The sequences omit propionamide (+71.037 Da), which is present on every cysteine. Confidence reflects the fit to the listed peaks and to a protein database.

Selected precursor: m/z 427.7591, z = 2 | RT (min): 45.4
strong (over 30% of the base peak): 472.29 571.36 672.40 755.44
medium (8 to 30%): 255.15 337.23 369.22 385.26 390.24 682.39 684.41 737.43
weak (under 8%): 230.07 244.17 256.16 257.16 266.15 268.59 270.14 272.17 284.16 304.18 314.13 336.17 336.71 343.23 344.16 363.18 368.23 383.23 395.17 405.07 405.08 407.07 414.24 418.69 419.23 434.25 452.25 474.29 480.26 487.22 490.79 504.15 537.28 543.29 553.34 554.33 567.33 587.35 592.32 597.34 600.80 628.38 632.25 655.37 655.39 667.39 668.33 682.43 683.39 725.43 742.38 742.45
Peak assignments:
- 272.17: y2
- 385.26: y3
- 472.29: y4
- 270.14: b2
- 383.23: b3
- 255.15: y2-NH3
- 368.23: y3-NH3
- 452.25: b4-H2O
Putative peptide: [Formyl]-QLLSIPR
Match confidence: fair
Not ruled out: n/a
Precursor neutral mass: 853.504 Da

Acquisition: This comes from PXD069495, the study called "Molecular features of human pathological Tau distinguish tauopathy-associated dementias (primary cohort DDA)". Material from Homo sapiens was analysed. Recorded for this sample: material: cerebral cortex; clinical group: chronic traumatic encephalopathy; extract: sarkosyl-insoluble fraction. The protein sample was treated with trypsin for digestion. The instrument used was timsTOF Pro.